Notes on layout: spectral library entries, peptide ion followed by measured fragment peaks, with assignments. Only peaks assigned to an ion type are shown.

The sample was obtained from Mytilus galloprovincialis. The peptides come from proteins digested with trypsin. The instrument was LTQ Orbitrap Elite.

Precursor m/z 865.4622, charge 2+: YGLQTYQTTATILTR
```
101.070: 239 = Imm-Q
136.076: 1000 = Imm-Y
175.119: 479 = y1+
193.097: 155 = a2+
212.103: 309 = int. QT-H2O
215.139: 93 = int. TI
221.092: 488 = b2+
230.113: 167 = int. QT
242.150: 136 = int. LQ
259.140: 135 = y2-NH3+
276.167: 123 = y2+
292.129: 136 = int. YQ
334.177: 116 = b3+
389.251: 162 = y3+
393.178: 113 = int. QTY
603.382: 114 = y5+
674.420: 257 = y6+
775.469: 302 = y7+
876.514: 439 = y8+
987.549: 139 = y9-NH3+
1004.574: 563 = y9+
1167.638: 625 = y10+
1250.665: 124 = y11-H2O+
1268.686: 626 = y11+
1396.742: 109 = y12+
```
Conf.: very high